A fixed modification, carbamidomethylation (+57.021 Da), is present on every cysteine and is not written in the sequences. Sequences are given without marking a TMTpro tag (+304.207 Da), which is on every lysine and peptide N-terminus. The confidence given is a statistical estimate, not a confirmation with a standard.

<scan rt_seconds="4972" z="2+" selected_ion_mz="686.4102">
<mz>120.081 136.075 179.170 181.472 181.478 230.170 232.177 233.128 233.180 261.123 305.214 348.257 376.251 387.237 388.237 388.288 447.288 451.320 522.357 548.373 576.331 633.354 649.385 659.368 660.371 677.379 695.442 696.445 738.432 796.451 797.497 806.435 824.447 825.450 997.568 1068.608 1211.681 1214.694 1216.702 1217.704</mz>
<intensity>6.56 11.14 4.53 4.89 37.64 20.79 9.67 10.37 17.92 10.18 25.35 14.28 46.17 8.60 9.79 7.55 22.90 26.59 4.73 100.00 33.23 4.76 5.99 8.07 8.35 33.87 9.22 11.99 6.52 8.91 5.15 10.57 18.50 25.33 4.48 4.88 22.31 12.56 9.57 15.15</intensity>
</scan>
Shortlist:
1. AAETFPK | 99%
Molecular formula: C51[13C]14H104N10[15N]4O17; Mass error: +0.3 ppm; Explained intensity: 56%; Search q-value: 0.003; Residues whose order the peaks leave open: none
Peaks accounted for:
| m/z | ion |
|---|---|
| 120.081 | immonium F |
| 305.214 | cleaved tag |
| 348.257 | a1 |
| 376.251 | b1 |
| 447.288 | b2 |
| 451.320 | y1 |
| 548.373 | y2 |
| 576.331 | b3 |
| 649.385 | a4 |
| 659.368 | b4-H2O |
| 677.379 | b4 |
| 695.442 | y3 |
| 796.451 | a5 |
| 806.435 | b5-H2O |
| 824.447 | b5 |

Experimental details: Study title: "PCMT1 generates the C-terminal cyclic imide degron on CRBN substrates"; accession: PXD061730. The study's record names Homo sapiens and Mus musculus. Sample conditions: run type: fraction series; material: hippocampus; tmt channels: wild type and Crbn knockout mice (4 each); fraction: 7. Enzymatic digestion was performed using trypsin. Precursors were fragmented using HCD; instrument: Orbitrap Eclipse.